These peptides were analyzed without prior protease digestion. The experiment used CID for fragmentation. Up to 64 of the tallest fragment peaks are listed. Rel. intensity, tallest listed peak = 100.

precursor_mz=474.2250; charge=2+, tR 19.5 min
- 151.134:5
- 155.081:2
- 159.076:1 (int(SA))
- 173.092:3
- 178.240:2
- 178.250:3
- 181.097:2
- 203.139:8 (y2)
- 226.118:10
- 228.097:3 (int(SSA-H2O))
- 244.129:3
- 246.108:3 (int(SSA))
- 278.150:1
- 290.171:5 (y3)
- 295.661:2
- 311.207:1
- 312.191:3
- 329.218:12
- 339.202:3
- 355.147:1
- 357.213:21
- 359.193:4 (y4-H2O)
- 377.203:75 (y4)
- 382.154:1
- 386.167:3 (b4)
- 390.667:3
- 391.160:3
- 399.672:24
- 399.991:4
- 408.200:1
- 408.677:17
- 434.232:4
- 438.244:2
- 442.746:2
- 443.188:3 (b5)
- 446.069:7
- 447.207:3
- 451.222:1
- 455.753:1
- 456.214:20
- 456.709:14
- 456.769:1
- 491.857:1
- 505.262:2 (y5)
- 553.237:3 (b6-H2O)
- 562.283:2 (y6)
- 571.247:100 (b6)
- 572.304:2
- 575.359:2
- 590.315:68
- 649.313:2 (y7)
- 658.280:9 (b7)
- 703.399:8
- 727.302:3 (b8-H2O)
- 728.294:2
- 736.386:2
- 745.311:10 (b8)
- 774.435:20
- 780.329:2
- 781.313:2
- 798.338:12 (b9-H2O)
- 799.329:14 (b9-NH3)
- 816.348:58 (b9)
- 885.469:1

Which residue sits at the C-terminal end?
Leucine or isoleucine, L/I.

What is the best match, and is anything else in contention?
SPNSGQSSAL
How sure: 99%
Likely co-fragmented peptide: ATALPTGTSK, charge 2, m/z 473.76; its peaks: 173.092: b2, 244.129: b3, 357.213: b4, 590.315: y6, 703.399: y7, 774.435: y8